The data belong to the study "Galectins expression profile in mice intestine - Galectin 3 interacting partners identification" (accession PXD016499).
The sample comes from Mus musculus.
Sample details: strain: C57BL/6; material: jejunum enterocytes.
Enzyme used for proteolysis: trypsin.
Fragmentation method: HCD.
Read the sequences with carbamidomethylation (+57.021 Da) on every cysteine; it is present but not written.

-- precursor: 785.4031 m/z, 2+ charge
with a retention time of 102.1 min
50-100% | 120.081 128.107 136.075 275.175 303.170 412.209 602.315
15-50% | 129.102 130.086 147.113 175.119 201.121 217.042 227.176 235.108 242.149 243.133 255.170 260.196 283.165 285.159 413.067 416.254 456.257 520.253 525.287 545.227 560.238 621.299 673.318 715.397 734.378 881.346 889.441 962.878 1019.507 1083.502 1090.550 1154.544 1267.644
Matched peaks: 175.119 y1 +R | 520.253 y4 +PTM[Oxidation] | 621.299 y5 +T | 734.378 y6 +L | 1083.502 y9 +GYE | 1154.544 y10 +A | 1267.644 y11 +L | 303.170 b2 +[Acetyl]-LF | 416.254 b3 +L | 456.257 y4-CH4SO | 1019.507 y9-CH4SO | 1090.550 y10-CH4SO | 285.159 b2-H2O | 128.107 a1 | 275.175 a2 | 242.149 int. LAG | 243.133 int. EL | 120.081 immonium F | 136.075 immonium Y
Possible sequences:
1) [Acetyl]-LFLAGYELTPTM[Oxidation]R - 0.80
Observed mass: 1568.792 Da